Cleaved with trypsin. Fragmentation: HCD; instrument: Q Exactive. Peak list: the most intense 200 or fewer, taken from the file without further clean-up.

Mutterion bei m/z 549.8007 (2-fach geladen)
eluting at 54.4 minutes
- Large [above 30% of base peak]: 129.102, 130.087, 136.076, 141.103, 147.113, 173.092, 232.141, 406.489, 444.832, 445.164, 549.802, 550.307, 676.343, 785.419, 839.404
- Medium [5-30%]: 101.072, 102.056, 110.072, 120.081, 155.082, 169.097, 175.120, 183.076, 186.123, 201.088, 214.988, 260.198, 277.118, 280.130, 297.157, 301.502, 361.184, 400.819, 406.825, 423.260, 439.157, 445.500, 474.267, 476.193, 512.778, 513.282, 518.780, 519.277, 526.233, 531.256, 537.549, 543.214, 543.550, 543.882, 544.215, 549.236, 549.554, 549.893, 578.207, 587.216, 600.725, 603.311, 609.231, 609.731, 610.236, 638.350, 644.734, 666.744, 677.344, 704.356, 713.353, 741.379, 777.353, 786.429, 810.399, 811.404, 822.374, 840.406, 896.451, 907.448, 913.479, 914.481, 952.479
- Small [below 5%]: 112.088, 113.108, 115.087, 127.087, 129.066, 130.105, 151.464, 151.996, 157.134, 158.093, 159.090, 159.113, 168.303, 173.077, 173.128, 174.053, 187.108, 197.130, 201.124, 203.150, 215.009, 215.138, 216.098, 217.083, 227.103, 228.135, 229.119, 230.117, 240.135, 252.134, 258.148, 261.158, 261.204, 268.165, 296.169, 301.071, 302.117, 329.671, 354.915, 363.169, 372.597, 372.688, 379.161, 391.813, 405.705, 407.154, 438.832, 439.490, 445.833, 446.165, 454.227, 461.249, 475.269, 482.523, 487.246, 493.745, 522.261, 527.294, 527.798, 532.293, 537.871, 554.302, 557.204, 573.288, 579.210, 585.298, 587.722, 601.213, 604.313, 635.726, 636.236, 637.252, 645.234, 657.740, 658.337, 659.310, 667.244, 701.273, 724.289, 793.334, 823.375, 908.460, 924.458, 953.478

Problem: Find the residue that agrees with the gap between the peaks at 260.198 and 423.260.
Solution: The gap comes to 163.062. The residue that fits is tyrosine (Y), residue mass 163.063.

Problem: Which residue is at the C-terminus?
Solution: Lysine, written K.

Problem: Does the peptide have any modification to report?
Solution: Yes, it is modified: carbamidomethylation on K1.

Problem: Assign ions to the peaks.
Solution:
| m/z | ion |
|---|---|
| 549.802 | p^2+ |
| 147.113 | y1 |
| 136.076 | Imm-Y |
| 550.307 | p^2+ iso1 |
| 129.102 | y1-H2O |
| 785.419 | y6 |
| 839.404 | b6 |
| 676.343 | b5 |
| 130.087 | y1-NH3 |
| 913.479 | y7 |
| 260.198 | y2 |
| 786.429 | y6 iso1 |
| 840.406 | b6 iso1 |
| 896.451 | y7-NH3 |
| 120.081 | Imm-F |
| 638.350 | y5 |
| 811.404 | a6 |
| 297.157 | b2-NH3 |
| 677.344 | b5 iso1 |
| 822.374 | b6-NH3 |
| 914.481 | y7 iso1 |
| 526.233 | int FSQY |
| 101.072 | Imm-Q |
| 423.260 | y3 |
| 531.256 | b4-NH3 |
| 658.337 | b5-H2O |
| 296.169 | b2-H2O |
| 379.161 | int SQY |
| 659.310 | b5-NH3 |
| 461.249 | b3 |
| 823.375 | b6-NH3 iso1 |
| 261.204 | y2 iso1 |
| 329.671 | b5-H2O^2+ |
| 130.105 | y1-H2O iso1 |

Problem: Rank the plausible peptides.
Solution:
* K(+57.02)QFSQYIK (85%)
* (+57.02)-KQFSQYIK (5%)
The site of the modification is ambiguous.